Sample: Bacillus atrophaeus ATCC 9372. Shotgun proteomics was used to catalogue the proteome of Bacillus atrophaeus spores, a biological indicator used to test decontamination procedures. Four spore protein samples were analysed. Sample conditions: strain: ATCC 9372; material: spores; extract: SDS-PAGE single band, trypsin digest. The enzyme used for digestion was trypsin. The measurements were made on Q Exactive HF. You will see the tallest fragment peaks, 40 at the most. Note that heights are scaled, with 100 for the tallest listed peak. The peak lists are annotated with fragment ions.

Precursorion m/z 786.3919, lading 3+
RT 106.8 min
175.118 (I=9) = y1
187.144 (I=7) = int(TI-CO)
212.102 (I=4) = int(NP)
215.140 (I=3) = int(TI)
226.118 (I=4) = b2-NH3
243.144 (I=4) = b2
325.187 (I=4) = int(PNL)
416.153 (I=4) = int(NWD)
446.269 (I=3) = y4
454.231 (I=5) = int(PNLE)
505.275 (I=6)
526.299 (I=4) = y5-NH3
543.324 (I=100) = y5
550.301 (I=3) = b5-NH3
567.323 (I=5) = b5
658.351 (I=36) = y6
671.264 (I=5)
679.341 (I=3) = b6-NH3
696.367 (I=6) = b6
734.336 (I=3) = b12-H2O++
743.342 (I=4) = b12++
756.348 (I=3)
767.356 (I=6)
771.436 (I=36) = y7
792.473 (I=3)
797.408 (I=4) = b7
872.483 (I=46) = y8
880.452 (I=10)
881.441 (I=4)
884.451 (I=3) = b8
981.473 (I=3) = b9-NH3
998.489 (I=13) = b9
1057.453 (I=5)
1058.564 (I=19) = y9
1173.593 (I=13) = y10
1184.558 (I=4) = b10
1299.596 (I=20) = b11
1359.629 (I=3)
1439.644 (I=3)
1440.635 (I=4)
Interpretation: KNPNLETSNWDWTIDPTGLR
Confidence: 0.99
Molecular formula: C104H157N29O34
Calculated monoisotopic mass: 2356.1448 Da
Mass error: +3.9 ppm
Cleavages seen: 14 of 19
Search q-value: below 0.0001
Protein: Aryl-phospho-beta-d-glucosidase (BATR1942_20385, A0ABM5M498)
Precursor neutral mass: 2356.154 Da
Order not shown by the fragments: K1-N2, P3-L5, T17-L19